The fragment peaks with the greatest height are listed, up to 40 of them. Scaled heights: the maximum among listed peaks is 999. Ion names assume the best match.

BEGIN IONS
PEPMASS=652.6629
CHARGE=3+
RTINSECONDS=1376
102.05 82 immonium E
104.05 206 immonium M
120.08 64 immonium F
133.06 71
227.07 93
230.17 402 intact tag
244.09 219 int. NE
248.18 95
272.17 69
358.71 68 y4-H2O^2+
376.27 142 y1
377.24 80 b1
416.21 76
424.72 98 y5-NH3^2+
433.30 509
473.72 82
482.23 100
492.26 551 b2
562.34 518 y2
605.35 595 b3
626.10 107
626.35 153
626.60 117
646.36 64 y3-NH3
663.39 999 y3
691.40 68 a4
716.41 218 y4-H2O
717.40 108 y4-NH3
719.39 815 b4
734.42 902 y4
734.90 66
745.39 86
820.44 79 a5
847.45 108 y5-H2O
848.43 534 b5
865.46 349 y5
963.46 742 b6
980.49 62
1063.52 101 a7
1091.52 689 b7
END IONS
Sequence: [TMT6plex]-FDLNEDQMATE[Carbamidomethyl]K[TMT6plex] (strong, 90%)
Calculated monoisotopic mass: 1954.9712 Da
Precursor mass error: -2.2 ppm
Share of listed intensity explained: 84%
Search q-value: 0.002
Protein: Transaldolase (CTHT_0013420, G0S1F6)
Protein positions: 284-295
Order not shown by the fragments: none

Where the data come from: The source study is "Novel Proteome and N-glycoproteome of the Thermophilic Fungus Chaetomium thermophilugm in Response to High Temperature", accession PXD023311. Organism: Thermochaetoides thermophila. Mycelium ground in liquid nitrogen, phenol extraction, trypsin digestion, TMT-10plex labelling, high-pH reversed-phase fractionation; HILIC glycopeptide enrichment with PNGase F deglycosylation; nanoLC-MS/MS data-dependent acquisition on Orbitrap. Sample conditions: strain: CGMCC 3.17990; material: mycelium; medium: CCM medium; time: 3 days growth; temperature: 30, 50 and 55 °C mixed in one TMT set; fraction: 4. Proteolysis: trypsin. Instrument: Q Exactive Plus, HCD.